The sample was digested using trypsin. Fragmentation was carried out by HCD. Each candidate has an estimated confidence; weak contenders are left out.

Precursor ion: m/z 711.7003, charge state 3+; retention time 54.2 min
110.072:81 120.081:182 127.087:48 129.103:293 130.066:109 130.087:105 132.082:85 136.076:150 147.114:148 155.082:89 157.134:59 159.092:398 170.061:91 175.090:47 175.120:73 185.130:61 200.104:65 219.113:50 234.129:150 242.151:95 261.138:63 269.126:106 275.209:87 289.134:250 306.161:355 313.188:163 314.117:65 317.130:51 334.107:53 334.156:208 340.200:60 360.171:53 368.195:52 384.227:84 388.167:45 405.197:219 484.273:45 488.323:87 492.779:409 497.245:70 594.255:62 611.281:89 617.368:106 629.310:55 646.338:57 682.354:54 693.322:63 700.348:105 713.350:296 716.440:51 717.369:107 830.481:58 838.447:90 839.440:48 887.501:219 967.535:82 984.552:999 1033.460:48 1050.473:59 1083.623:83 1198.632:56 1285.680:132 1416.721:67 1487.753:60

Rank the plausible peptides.
WFALQAMSDVPGNVENVKK (prob. 0.99)

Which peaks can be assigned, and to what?
984.552 [y9]; 492.779 [y9++]; 159.092 [imm W]; 306.161 [a2]; 129.103 [y1-H2O]; 405.197 [b3]; 887.501 [y8]; 334.156 [b2]; 120.081 [imm F]; 313.188 [internal-ALQ]; 147.114 [y1]; 1285.680 [y12]; 717.369 [b6]; 617.368 [y5]; 269.126 [internal-PGN]; 130.087 [y1-NH3]; 700.348 [b6-NH3]; 242.151 [internal-LQ]; 611.281 [internal-PGNVEN]; 155.082 [internal-PG]; 275.209 [y2]; 488.323 [y4]; 384.227 [internal-ALQA]; 1083.623 [y10]; 967.535 [y9-NH3]; 1416.721 [y13]; 200.104 [internal-QA]; 185.130 [internal-AL]; 1487.753 [y14]; 157.134 [internal-AL-CO]; 1050.473 [b9]; 830.481 [y7]; 646.338 [b5]; 1198.632 [y11]; 629.310 [b5-NH3]; 334.107 [internal-MSD]; 368.195 [internal-VPGN]; 716.440 [y6]; 219.113 [internal-FA]; 127.087 [internal-PG-CO]; 1033.460 [b9-NH3]; 484.273 [y9-NH3++]

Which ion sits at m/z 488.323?
m/z: 488.323 | Ion: y4 | Description: the last 4 residues (NVKK), charge 1+

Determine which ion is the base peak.
The ion at m/z 984.552 is y9, corresponding to the last 9 residues (PGNVENVKK), charge 1+.

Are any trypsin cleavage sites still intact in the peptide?
1, located after K18.